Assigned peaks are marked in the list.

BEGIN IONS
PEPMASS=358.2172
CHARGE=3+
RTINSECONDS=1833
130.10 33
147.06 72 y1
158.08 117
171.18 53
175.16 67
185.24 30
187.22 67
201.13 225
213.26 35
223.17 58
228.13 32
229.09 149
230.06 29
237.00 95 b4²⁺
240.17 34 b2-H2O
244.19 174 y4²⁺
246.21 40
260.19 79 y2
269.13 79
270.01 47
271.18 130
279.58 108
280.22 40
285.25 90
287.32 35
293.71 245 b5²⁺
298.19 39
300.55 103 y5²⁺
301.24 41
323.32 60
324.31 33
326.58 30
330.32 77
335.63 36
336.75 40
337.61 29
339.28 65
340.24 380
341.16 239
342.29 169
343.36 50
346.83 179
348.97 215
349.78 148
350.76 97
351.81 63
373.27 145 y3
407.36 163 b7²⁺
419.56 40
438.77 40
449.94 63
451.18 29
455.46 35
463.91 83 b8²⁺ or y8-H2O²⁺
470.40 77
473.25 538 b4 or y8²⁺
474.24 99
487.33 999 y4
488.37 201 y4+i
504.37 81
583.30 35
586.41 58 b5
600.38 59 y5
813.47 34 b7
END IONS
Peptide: KESQINLIK (99%)
Mods: none | Formula: C47H85N13O15 | Theoretical neutral mass: 1071.6288 Da | Intensity explained: 44% | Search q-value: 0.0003 | Source protein: Chromosome partition protein Smc (smc, A0AB74R098) | Residues: 300-308 | Organism: Clostridioides difficile | Precursor neutral mass: 1071.630 Da

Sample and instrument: The specimen is from Clostridioides difficile 050-P50-2011. Sample details: material: cells (cytoplasmic proteome); genotype: wild type; treatment: low iron; dose: 0.2 µM iron; time: exponential growth phase; medium: Clostridium difficile minimal medium (CDMM). The proteins underwent trypsin digestion. MS2 spectra: CID, acquired on LTQ Orbitrap Elite. Fragment tolerance: 0.5 m/z.